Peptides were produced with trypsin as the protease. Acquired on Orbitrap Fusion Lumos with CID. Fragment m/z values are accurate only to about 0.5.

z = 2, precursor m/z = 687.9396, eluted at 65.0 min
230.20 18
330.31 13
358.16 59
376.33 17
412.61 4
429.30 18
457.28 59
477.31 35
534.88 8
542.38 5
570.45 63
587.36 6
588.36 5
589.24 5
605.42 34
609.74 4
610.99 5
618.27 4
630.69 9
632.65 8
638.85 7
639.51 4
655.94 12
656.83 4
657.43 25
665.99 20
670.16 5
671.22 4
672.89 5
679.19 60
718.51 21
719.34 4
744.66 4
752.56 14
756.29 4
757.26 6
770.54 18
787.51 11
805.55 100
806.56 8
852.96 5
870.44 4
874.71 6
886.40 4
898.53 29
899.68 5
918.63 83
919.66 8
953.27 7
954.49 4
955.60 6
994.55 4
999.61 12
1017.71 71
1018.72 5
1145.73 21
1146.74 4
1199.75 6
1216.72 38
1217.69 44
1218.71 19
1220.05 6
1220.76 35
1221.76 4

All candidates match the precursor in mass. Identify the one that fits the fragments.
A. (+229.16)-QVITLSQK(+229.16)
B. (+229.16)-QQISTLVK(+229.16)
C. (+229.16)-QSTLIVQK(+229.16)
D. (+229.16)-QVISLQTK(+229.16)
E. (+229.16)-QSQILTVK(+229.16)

D, namely (+229.16)-QVISLQTK(+229.16).

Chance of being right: 0.99
Annotated peaks: 376.33 = y1 +K(+229.16); 477.31 = y2 +T; 605.42 = y3 +Q; 718.51 = y4 +L; 805.55 = y5 +S; 918.63 = y6 +I; 1017.71 = y7 +V; 358.16 = b1 +(+229.16)-Q; 457.28 = b2 +V; 570.45 = b3 +I; 657.43 = b4 +S; 770.54 = b5 +L; 898.53 = b6 +Q; 999.61 = b7 +T; 587.36 = y3-H2O; 787.51 = y5-H2O; 639.51 = b4-H2O; 752.56 = b5-H2O; 330.31 = a1; 429.30 = a2; 542.38 = a3; 679.19 = parent-H2O^2+; 719.34 = y4 13C; 806.56 = y5 13C; 899.68 = b6 13C; 919.66 = y6 13C; 1018.72 = y7 13C